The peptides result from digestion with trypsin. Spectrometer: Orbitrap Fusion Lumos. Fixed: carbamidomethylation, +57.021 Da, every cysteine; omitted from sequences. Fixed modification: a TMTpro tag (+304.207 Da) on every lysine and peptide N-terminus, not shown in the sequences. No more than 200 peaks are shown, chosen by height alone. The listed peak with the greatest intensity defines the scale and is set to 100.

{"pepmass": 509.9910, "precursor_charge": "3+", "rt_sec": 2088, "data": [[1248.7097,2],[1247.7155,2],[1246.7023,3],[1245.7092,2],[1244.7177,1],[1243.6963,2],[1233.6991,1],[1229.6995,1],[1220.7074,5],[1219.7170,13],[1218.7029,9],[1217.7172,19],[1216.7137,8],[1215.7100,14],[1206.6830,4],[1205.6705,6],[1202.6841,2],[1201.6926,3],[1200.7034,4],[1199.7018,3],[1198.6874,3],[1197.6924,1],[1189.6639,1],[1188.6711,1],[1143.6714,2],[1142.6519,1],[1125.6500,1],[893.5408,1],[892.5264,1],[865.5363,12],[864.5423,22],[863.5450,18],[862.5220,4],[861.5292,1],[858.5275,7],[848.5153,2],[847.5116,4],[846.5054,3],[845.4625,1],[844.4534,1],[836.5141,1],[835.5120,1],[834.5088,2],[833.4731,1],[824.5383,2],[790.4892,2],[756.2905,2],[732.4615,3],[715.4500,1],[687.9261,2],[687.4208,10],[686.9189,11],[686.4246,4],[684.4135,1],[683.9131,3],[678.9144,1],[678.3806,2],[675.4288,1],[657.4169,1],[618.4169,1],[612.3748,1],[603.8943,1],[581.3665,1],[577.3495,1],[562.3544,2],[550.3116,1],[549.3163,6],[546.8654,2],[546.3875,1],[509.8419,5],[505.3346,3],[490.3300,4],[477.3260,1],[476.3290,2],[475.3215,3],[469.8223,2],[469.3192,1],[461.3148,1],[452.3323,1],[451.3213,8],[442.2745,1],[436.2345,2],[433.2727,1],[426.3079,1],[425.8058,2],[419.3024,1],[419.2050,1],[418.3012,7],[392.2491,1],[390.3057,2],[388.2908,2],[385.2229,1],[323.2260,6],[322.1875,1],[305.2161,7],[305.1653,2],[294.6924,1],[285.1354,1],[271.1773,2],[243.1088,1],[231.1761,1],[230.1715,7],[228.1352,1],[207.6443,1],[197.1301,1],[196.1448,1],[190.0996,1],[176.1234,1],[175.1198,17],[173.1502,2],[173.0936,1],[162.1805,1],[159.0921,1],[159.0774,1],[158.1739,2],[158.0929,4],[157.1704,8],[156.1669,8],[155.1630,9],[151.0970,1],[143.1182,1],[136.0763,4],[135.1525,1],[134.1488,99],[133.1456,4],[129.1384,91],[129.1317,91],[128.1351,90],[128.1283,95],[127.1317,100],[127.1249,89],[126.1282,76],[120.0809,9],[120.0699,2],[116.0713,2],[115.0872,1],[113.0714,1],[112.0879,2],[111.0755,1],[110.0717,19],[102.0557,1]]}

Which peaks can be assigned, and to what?
102.0557: immonium E; 112.0879: immonium R-NH3; 120.0809: immonium F; 126.1282: reporter; 127.1249: reporter; 127.1317: reporter; 128.1283: reporter; 128.1351: reporter; 129.1317: reporter; 129.1384: reporter; 133.1456: reporter; 134.1488: reporter; 135.1525: reporter; 158.0929: y1-NH3; 175.1198: y1; 176.1234: y1 13C; 305.1653: y2-NH3; 305.2161: intact tag; 322.1875: y2; 390.3057: a1; 418.3012: b1; 419.2050: y3-NH3; 419.3024: b1 13C; 425.8058: b2(2+); 426.3079: b2(2+) 13C; 436.2345: y3; 490.3300: b3(2+); 546.8654: b4(2+); 549.3163: y4; 603.8943: b5(2+)

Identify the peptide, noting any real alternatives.
LKEINFR
Estimated confidence: high